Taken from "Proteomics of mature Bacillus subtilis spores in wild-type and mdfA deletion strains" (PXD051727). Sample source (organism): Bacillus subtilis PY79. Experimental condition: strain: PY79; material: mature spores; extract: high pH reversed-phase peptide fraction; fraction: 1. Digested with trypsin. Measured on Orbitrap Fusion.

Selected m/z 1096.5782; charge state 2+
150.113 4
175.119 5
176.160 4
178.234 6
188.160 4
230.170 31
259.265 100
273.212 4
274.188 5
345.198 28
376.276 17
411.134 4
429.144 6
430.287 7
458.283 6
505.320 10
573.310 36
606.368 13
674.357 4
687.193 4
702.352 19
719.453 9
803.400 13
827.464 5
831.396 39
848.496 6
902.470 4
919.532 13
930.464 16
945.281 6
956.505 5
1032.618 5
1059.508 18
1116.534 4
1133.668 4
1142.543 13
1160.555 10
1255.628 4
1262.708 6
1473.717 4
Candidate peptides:
1) [TMT6plex]-DIDEEVETLAELTEK[TMT6plex] - 0.99
Modified residues: a TMT 6/10/11-plex tag on the N-terminus and a TMT 6/10/11-plex tag on K15 | Chemical formula: C89[13C]8H160N18[15N]2O36 | Matched intensity: 67% | Bond coverage: 14 of 14 | Protein match: Trigger factor (tig, P80698) | Position in protein: 257-271 | Protein's organism: Bacillus subtilis | Precursor neutral mass: 2191.142 Da | Residues whose order the peaks leave open: none
What each peak is:
150.113 4 n/a
175.119 5 n/a
176.160 4 n/a
178.234 6 n/a
188.160 4 n/a
230.170 31 whole tag
259.265 100 n/a
273.212 4 n/a
274.188 5 n/a
345.198 28 b1
376.276 17 y1
411.134 4 n/a
429.144 6 n/a
430.287 7 a2
458.283 6 b2
505.320 10 y2
573.310 36 b3
606.368 13 y3
674.357 4 a4
687.193 4 n/a
702.352 19 b4
719.453 9 y4
803.400 13 a5
827.464 5 n/a
831.396 39 b5
848.496 6 y5
902.470 4 a6
919.532 13 y6
930.464 16 b6
945.281 6 n/a
956.505 5 n/a
1032.618 5 y7
1059.508 18 b7
1116.534 4 n/a
1133.668 4 y8
1142.543 13 b8-H2O
1160.555 10 b8
1255.628 4 b9-H2O
1262.708 6 y9
1473.717 4 b11